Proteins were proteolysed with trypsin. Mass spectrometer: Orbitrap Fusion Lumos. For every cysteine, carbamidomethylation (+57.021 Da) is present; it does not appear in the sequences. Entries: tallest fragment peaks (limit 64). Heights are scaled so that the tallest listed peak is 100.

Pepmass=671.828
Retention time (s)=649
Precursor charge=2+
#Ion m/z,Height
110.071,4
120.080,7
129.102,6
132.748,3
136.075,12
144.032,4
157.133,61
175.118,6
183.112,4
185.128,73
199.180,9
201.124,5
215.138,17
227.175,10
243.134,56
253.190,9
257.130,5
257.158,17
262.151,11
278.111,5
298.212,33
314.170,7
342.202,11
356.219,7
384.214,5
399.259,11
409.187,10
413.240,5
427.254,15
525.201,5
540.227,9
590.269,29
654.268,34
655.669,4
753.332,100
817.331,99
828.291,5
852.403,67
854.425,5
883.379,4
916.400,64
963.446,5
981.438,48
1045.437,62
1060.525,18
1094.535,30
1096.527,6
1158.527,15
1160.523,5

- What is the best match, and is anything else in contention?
  1. ALLEVYNMM(+15.99)SR, strong, 85%
2. ALLEVYNM(+15.99)MSR, very weak, 10%

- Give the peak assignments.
  753.332  y6-CH4SO
817.331  y6
185.128  b2
852.403  y7-CH4SO
916.400  y7
1045.437  y8
157.133  a2
243.134  internal LE
981.438  y8-CH4SO
654.268  y5
298.212  b3
1094.535  y9-CH4SO
590.269  y5-CH4SO
215.138  internal LE-CO
1158.527  y9
427.254  b4
136.075  Imm-Y
262.151  y2
342.202  internal LEV
399.259  a4
227.175  internal LL
409.187  y3
199.180  internal LL-CO
540.227  y4
356.219  internal LLE
175.118  y1
278.111  internal YN

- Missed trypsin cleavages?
  Missed sites: 0.